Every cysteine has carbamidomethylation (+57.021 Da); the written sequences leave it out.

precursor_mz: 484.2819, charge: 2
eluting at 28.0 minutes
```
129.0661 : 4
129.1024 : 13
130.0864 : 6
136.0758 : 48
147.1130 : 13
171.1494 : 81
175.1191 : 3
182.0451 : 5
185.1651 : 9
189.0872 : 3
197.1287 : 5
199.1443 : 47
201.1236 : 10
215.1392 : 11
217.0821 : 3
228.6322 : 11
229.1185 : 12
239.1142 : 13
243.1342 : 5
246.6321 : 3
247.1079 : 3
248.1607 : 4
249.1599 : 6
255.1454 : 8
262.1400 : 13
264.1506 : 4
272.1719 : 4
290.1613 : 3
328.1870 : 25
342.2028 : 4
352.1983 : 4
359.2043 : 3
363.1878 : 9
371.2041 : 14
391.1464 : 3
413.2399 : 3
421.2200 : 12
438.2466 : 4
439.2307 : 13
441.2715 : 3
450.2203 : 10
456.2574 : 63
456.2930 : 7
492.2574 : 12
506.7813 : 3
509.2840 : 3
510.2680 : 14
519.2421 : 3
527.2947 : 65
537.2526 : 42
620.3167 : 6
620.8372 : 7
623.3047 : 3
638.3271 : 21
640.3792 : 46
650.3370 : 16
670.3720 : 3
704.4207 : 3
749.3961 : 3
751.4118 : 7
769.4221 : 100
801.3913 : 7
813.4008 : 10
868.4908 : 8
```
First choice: VVEIAPSPR (0.99)
Modifications: none; Theoretical neutral mass: 966.5498 Da; Precursor mass error: -0.6 ppm; Bonds covered: 8 of 8; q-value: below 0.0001; Stretches of unproven order: none
Explained peaks:
- 171.1494: a2
- 175.1191: y1
- 199.1443: b2
- 201.1236: internal VE-CO
- 215.1392: internal EI-CO
- 228.6322: y4²⁺
- 229.1185: internal VE
- 243.1342: internal EI
- 255.1454: y2-NH3
- 264.1506: y5²⁺
- 272.1719: y2
- 328.1870: b3
- 342.2028: internal VEI
- 359.2043: y3
- 413.2399: internal VEIA
- 438.2466: y4-H2O
- 439.2307: y4-NH3
- 441.2715: b4
- 456.2574: y4
- 509.2840: y5-H2O
- 510.2680: y5-NH3
- 527.2947: y5
- 640.3792: y6
- 751.4118: y7-H2O
- 769.4221: y7
- 868.4908: y8
Probably mixed in: HTLSAQYISSTDK, charge 3, m/z 484.24; its peaks: y1 147.1130, b2 239.1142, y2 262.1400, b3 352.1983, y3 363.1878, y4 450.2203, y5 537.2526, b6 638.3271, y6 650.3370, b7 801.3913, y7 813.4008

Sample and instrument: The study covers Sulfurospirillum multivorans and Sulfurospirillum cavolei NBRC 109482. Sample details: material: cells; extract: crude extract, short SDS gel cleanup. Protease for the digest: trypsin. The mass spectrometer used was Orbitrap Fusion, with HCD as the fragmentation method.